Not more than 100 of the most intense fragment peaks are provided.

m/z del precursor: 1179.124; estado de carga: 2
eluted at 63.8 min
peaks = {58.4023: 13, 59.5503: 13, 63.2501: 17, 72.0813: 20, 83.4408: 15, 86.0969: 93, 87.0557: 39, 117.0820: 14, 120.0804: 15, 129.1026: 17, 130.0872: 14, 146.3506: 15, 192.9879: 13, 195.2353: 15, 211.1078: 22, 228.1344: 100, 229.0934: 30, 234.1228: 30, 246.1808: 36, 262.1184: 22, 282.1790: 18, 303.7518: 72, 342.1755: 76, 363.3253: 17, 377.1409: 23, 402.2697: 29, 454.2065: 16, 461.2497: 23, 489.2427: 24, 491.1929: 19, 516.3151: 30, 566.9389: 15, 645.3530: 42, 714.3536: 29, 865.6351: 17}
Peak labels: b2 at 228.1344, imm. L/I at 86.0969, b3 at 342.1755, y6 at 645.3530, imm. N at 87.0557, y2 at 246.1808, y5 at 516.3151, int. NN at 229.0934, int. NF-28 at 234.1228, y4 at 402.2697, b4 at 489.2427, a4 at 461.2497, b2-17 at 211.1078, int. NF at 262.1184, imm. V at 72.0813, int. PAL at 282.1790, y1-18 at 129.1026, imm. F at 120.0804, y1-17 at 130.0872
What it could be:
1. LNNFDNGTEVTPALLIENGVVK - high, 90%
PTMs: none; Formula: C104H169N27O35; Calculated mass: 2356.2274 Da; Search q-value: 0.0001; From protein: Large ribosomal subunit protein uL15 (rplO, A0ABM9MYD0); Protein's organism: Fructobacillus tropaeoli; Precursor neutral mass: 2356.233 Da

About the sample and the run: Organism of origin: Fructobacillus tropaeoli. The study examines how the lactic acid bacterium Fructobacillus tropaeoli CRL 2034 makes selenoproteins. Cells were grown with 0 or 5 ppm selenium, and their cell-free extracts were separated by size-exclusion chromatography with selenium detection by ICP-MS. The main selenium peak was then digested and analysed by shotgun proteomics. The protease used was trypsin. Acquisition: HCD on Q Exactive HF.